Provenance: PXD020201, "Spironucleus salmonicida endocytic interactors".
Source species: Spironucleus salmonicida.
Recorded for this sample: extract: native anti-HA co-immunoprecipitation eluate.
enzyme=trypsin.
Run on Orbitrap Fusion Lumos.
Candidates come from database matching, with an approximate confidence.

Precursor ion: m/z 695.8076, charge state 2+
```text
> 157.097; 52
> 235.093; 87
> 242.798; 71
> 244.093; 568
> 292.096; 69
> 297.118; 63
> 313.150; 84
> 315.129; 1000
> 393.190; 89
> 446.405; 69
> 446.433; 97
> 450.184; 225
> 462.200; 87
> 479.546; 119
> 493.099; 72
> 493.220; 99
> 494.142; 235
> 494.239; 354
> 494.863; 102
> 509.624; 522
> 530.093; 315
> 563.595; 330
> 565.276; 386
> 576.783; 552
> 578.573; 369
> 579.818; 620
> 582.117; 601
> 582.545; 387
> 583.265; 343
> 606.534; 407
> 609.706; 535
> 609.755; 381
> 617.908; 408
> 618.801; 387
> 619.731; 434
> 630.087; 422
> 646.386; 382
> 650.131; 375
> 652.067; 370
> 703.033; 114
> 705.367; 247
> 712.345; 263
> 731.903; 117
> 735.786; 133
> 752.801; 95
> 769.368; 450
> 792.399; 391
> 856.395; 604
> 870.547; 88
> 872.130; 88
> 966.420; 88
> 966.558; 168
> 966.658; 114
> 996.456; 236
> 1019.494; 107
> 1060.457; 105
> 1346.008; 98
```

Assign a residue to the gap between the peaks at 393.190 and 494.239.
The gap is 101.049, which matches threonine (T), residue mass 101.048.

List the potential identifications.
VGSSGM[+15.9949]SGFATM[+15.9949]AR (confidence 0.99)

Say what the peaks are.
393.19 y3, 494.24 y4, 565.28 y5, 712.35 y6, 769.37 y7, 856.40 y8, 1060.46 y10, 157.10 b2, 705.37 y7-CH4SO, 792.40 y8-CH4SO, 493.22 y9-H2O++, 996.46 y10-CH4SO, 313.15 b4-H2O

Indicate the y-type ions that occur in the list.
y3, y4, y5, y6, y7, y8 and y10.

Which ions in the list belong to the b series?
b2.

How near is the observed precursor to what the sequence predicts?
m/z (calc) = 695.8081; error = -0.7 ppm.